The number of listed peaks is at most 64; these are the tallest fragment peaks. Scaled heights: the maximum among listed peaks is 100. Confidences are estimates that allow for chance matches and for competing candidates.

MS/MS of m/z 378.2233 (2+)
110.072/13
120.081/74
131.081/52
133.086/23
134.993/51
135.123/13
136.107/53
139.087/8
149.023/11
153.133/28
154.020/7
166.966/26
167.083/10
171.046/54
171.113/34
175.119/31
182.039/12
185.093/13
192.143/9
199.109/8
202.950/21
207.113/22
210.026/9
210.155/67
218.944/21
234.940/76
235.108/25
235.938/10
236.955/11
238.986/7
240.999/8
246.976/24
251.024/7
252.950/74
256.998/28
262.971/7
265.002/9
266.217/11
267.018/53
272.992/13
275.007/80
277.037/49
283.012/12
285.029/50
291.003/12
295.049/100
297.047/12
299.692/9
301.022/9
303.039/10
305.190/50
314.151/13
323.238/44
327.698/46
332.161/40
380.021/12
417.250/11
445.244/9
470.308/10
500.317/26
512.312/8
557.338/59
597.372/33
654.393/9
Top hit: TPSFLGK[Label:13C(6)] [very high, 99%]
Mods: a heavy SILAC label on K7 | Calculated monoisotopic mass: 754.4321 Da | Precursor error: -0.0 ppm | Matched intensity: 30% | Bond coverage: 6 of 6 | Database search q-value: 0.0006 | Protein match: Uncharacterized protein (Gm10826, Q3UUU3)
Fragment annotation:
- y1, 153.133
- y2, 210.155
- y3, 323.238
- y4, 470.308
- y5, 557.338
- y6, 654.393
- y6 2+, 327.698
- b2, 199.109
- y1-H2O, 135.123
- y1-NH3, 136.107
- y2-H2O, 192.143
- a2, 171.113
- internal PSF-H2O, 314.151
- internal PSF, 332.161
- internal PSFL, 445.244
- imm F, 120.081

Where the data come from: organism=Mus musculus. Sample details: material: embryonic stem cells; silac mix: Tet1 FLAG IP (light) vs empty vector IP (heavy). Proteins were subjected to digestion with trypsin. How were the spectra acquired? On LTQ Orbitrap Velos, using HCD.